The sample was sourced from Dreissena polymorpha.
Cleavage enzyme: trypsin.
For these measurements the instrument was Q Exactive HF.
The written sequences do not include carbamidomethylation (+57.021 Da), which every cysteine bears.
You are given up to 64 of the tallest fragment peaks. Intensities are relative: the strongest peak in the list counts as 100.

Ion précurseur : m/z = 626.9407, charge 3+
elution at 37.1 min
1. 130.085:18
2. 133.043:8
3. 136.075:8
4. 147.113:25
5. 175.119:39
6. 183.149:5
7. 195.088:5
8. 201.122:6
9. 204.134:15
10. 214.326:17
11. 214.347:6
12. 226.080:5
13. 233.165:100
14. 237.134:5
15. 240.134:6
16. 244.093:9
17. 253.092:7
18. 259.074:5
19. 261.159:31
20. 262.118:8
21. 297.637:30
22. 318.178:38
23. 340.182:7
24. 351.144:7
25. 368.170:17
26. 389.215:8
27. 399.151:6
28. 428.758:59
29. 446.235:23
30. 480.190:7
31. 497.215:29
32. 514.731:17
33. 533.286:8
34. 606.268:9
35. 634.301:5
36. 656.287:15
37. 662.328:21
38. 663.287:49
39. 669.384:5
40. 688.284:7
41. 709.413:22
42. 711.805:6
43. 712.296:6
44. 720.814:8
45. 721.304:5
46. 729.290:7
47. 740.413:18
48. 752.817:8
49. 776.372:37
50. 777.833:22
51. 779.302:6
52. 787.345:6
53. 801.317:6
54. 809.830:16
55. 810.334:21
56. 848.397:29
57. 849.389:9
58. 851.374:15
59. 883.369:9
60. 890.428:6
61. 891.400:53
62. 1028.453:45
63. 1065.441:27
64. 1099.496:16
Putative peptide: IFNEM(+15.99)EAHDLGCGAGGGK - 99%
PTMs: oxidation on M5; Precursor mass error: -1.8 ppm; Matched intensity: 56%; Bond coverage: 16 of 17; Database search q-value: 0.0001; Precursor neutral mass: 1877.800 Da; Order not shown by the fragments: M5-E6
Annotated peaks: 130.085 is y1-NH3 | 133.043 is immonium C(cam) | 147.113 is y1 | 204.134 is y2 | 226.080 is internal-NE-H2O | 233.165 is a2 | 244.093 is internal-NE | 253.092 is internal-HD | 261.159 is b2 | 262.118 is internal-FN | 318.178 is y4 | 389.215 is y5 | 446.235 is y6 | 514.731 is y11^2 | 606.268 is y7 | 656.287 is y14-CH4SO^2 | 663.287 is y8 | 688.284 is y14^2 | 720.814 is y15-CH4SO^2 | 752.817 is y15^2 | 776.372 is y9 | 801.317 is b15-NH3^2 | 809.830 is b15^2 | 810.334 is b15^2 13C | 883.369 is y17^2 | 891.400 is y10 | 1028.453 is y11 | 1099.496 is y12